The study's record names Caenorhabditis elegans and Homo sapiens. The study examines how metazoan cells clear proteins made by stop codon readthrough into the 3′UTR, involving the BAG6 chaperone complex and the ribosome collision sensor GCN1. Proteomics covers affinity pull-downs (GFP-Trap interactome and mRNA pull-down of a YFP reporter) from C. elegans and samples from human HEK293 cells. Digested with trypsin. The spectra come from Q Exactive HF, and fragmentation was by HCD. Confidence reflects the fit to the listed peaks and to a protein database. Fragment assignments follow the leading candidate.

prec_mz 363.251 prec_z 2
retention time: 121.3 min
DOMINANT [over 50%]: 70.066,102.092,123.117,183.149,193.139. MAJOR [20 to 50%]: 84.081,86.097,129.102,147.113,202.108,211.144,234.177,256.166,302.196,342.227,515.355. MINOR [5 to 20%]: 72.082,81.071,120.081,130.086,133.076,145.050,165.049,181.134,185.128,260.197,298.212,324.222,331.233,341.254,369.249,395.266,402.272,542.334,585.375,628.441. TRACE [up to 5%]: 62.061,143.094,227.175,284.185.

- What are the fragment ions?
  y1 +K: 147.113
y2 +I: 260.197
y3 +A: 331.233
y4 +A: 402.272
y5 +L: 515.355
y6 +I: 628.441
b2 +PI: 211.144
b4 +LA: 395.266
y1-H2O: 129.102
y1-NH3: 130.086
a2: 183.149
internal-LAA: 256.166
internal-ILA: 298.212
internal-ILAA: 369.249
P immonium: 70.066
K-NH3 immonium: 84.081
L/I immonium: 86.097

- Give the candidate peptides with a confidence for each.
  PILAAIK
Confidence in the match: firm, 99%

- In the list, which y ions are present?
  y1, y2, y3, y4, y5 and y6.

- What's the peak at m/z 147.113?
  The m/z 147.113 peak is y1, meaning the last residue (K), charge 1+.

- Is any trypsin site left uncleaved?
  No site was missed.

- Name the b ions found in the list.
  b2 and b4.